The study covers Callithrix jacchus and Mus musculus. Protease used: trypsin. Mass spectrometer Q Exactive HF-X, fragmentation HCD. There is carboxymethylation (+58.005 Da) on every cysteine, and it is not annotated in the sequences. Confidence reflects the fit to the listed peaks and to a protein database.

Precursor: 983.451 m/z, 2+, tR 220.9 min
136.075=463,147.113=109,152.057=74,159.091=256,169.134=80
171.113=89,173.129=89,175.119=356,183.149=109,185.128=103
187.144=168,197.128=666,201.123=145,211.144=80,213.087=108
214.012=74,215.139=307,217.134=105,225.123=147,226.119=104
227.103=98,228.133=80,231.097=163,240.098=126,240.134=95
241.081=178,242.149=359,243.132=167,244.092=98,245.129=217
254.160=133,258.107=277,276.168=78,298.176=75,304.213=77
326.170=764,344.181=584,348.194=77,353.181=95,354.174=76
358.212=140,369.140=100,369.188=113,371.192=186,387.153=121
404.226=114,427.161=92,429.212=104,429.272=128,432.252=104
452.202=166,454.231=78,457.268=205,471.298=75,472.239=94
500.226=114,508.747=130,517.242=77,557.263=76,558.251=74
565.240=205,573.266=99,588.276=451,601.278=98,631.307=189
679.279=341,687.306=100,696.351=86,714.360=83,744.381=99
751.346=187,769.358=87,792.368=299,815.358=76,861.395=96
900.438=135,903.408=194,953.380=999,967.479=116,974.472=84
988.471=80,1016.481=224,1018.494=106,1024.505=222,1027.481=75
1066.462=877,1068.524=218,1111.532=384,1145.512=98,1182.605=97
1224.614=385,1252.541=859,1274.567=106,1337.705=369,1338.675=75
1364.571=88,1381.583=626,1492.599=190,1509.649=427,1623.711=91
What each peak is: {"y_1 +R": 175.119, "y_2 +T": 276.168, "y_3 +Q": 404.226, "y_4 +C": 565.240, "y_5 +N": 679.279, "y_6 +L": 792.368, "y_7 +C": 953.380, "y_8 +L": 1066.462, "y_9 +W": 1252.541, "y_10 +E": 1381.583, "y_11 +Q": 1509.649, "b_2 +LT": 215.139, "b_3 +E": 344.181, "b_4 +I": 457.268, "b_6 +QE": 714.360, "b_7 +W": 900.438, "y_10-NH3": 1364.571, "y_11-NH3": 1492.599, "b_2-H2O": 197.128, "b_3-H2O": 326.170, "b_6-H2O": 696.351, "a_2": 187.144, "a_4": 429.272, "internal TE-H2O": 213.087, "internal EI-H2O": 225.123, "internal LN": 228.133, "internal TE": 231.097, "internal QE-H2O": 240.098, "internal IQ": 242.149, "internal EI": 243.132, "internal QE": 258.107, "internal EIQ-H2O": 353.181, "internal EIQ": 371.192, "internal EWL": 429.212, "internal TEIQ": 472.239, "imm(W)": 159.091}
Peptide matches:
- LTEIQEWLCLNCQTR, confident
Elemental formula: C83H132N22O29S2
Theoretical neutral mass: 1964.8972 Da
Share of listed intensity explained: 56%
Bond coverage: 13 of 14
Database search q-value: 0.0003
Peptide ends: one end was not made by the enzyme